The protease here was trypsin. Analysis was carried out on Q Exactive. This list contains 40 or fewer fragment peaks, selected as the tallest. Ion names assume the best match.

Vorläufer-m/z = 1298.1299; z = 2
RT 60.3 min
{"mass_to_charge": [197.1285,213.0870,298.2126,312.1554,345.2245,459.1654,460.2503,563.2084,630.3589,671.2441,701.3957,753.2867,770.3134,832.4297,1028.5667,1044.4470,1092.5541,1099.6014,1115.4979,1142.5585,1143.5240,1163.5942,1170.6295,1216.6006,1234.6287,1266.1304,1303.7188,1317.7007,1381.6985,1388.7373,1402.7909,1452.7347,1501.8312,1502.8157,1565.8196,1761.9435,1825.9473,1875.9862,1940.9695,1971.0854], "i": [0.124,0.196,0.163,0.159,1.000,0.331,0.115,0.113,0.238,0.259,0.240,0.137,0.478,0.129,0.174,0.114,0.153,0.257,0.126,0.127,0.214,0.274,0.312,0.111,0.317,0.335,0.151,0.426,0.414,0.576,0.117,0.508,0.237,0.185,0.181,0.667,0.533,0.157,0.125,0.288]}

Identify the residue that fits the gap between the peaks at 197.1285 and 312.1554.
The two peaks differ by 115.0269; this matches aspartate (D), residue mass 115.0269.

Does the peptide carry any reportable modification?
Yes. Modification entry: carbamidomethylation on C6 and oxidation on M15.

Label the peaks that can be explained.
m/z 345.2245: y3
m/z 460.2503: y4
m/z 630.3589: y6
m/z 701.3957: y7
m/z 832.4297: y8
m/z 1092.5541: y10
m/z 1163.5942: y11
m/z 1234.6287: y12
m/z 1381.6985: y13
m/z 1452.7347: y14
m/z 1565.8196: y15
m/z 1825.9473: y17
m/z 1142.5585: y21^2
m/z 197.1285: b2
m/z 312.1554: b3
m/z 770.3134: b7
m/z 1143.5240: b10
m/z 1170.6295: y12-64
m/z 1317.7007: y13-64
m/z 1388.7373: y14-64
m/z 1761.9435: y17-64
m/z 1875.9862: y18-64
m/z 753.2867: b7-17
m/z 1266.1304: precursor-64^2
m/z 213.0870: internal PD
m/z 459.1654: internal PSC[+57.0215]N
m/z 671.2441: internal PDPSC[+57.0215]N

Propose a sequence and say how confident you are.
VPDPSC[+57.0215]NPYLAFAAM[+15.9949]LMAGLDGIR
Confidence: 0.95
Other possibilities: none

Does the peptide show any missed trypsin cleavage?
It has none.

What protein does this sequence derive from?
Glutamine synthetase (glnA, Q0RFE4), residues 365 to 388.

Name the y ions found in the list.
y3, y4, y6, y7, y8, y10, y11, y12, y13, y14, y15, y17 and y21.